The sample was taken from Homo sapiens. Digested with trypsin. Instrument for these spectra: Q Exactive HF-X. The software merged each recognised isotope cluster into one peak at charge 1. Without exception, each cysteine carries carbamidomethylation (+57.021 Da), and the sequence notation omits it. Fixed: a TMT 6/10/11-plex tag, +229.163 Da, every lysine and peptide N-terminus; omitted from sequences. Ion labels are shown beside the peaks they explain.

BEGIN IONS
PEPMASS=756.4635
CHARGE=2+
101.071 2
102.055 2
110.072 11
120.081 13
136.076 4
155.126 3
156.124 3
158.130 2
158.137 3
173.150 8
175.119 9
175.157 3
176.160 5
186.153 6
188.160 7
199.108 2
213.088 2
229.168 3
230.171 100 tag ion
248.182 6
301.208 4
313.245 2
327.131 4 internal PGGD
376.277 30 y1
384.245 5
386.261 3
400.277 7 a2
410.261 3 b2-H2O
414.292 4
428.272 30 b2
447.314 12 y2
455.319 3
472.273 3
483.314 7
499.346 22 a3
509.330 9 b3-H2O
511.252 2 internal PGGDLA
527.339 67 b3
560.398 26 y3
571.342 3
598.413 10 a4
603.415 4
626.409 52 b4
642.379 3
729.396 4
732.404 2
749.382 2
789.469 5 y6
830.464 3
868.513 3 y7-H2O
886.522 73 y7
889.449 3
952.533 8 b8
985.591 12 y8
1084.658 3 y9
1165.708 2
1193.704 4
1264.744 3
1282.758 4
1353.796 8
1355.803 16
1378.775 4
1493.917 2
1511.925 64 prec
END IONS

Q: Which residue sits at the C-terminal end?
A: Lysine, i.e. K.

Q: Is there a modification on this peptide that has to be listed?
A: No, there is none to report.

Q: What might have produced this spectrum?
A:
- PTVVPGGDLAK (99%)

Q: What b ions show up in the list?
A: b2, b3, b4 and b8.